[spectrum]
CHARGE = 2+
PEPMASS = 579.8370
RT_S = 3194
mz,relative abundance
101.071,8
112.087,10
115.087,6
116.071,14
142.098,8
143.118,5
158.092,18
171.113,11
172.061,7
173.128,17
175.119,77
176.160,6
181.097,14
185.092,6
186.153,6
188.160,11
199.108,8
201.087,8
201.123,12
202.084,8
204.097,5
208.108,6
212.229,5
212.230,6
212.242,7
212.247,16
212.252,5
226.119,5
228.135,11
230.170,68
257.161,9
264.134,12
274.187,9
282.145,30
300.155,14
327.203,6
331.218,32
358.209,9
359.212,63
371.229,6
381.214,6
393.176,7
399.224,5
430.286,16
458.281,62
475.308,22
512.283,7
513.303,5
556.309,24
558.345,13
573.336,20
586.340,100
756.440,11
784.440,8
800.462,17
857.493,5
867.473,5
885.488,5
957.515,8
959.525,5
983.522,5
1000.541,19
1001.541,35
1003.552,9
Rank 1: (tmt)-EVQPTTVR
Reliability: near certain
PTMs: a TMT 6/10/11-plex tag on the N-terminus
Elemental formula: C47[13C]4H88N13[15N]O16
Calculated mass: 1157.6607 Da
Intensity explained: 71%
Cleavages seen: 6 of 7
Neutral mass: 1157.659 Da
Annotation:
586.340 → b3
175.119 → y1
230.170 → whole tag
359.212 → b1
458.281 → b2
331.218 → a1
282.145 → internal PTT-H2O
556.309 → y5-NH3
573.336 → y5
158.092 → y1-NH3
173.128 → internal TV-CO
800.462 → y7
430.286 → a2
300.155 → internal PTT
181.097 → internal PT-H2O
558.345 → a3
201.123 → internal TV
228.135 → internal VQ
756.440 → a5
171.113 → internal PT-CO
112.087 → R-NH3 immonium
274.187 → y2
358.209 → y3-NH3
257.161 → y2-NH3
199.108 → internal PT
101.071 → Q immonium
784.440 → b5
885.488 → b6
226.119 → internal QP
867.473 → b6-H2O
857.493 → a6
399.224 → internal PTTV

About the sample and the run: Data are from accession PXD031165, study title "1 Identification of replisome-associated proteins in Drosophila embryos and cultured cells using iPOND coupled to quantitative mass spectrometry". The origin of the sample is Drosophila melanogaster. Experimental condition: material: whole embryos; time: 3-5 h after egg laying (post-MZT); extract: iPOND streptavidin pull-down of EdU-labelled nascent chromatin; multiplexed conditions: EdU pulse and thymidine chase replicates. Digest: trypsin. Tandem mass spectra were obtained by HCD.